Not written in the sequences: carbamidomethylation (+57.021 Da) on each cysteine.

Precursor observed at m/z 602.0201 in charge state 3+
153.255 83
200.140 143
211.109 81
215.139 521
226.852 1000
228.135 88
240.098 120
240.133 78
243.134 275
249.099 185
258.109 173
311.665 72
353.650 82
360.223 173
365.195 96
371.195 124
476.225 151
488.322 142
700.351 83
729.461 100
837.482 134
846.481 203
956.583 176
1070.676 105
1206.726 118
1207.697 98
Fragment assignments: 215.139 [a2], 243.134 [b2], 360.223 [y3], 365.195 [int. VQH], 371.195 [b3], 488.322 [y4], 729.461 [y6], 837.482 [y14-NH3²⁺], 956.583 [y8], 1206.726 [y10]
Putative peptide: IEQVQHINLLQKNVK
Confidence: 99%
Mods: none
Monoisotopic mass: 1803.0367 Da
Error: +1.0 ppm
Explained intensity: 40%
Backbone bonds with an ion: 7 of 14
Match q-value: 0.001
Protein: Fibrinogen alpha chain (FGA, A0A3Q2HTG2)
Residues: 143-157
Neutral mass: 1803.038 Da
Residues the ladder does not order: I1-E2, V4-Q5, H6-I7, N8-L9, L10-Q11, N13-K15

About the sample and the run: Sample origin: Equus caballus. Sample conditions: health: non-pregnant; time: day 14 post-ovulation. The protein sample was treated with trypsin for digestion. Spectra were acquired by HCD fragmentation.